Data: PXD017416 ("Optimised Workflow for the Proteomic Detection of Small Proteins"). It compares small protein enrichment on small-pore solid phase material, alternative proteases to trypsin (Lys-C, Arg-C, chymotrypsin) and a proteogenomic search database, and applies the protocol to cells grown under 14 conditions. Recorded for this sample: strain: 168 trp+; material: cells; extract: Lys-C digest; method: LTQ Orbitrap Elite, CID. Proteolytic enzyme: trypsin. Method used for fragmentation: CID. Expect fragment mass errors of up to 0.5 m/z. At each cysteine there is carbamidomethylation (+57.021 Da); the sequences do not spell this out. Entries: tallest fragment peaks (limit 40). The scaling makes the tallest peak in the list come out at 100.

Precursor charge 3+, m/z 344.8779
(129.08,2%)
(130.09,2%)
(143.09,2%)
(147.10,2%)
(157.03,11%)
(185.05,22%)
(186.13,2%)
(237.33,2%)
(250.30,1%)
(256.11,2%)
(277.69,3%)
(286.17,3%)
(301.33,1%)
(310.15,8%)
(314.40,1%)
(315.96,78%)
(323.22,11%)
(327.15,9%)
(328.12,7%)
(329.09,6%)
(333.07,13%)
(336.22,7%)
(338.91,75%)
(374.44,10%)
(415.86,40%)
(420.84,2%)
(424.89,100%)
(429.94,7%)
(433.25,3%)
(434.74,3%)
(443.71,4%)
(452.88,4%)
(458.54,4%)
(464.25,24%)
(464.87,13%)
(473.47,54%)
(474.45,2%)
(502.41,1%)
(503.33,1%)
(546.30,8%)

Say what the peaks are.
374.44 (y6++); 424.89 (y7++); 473.47 (y8++); 315.96 (y8+++); 185.05 (b2); 286.17 (b3); 443.71 (b8++); 546.30 (y4-NH3); 464.25 (y8-H2O++); 157.03 (a2)

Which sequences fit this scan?
SPTALRFLK (99%)

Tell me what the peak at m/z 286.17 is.
What appears at m/z 286.17 is b3, namely the first 3 residues (SPT), charge 1+.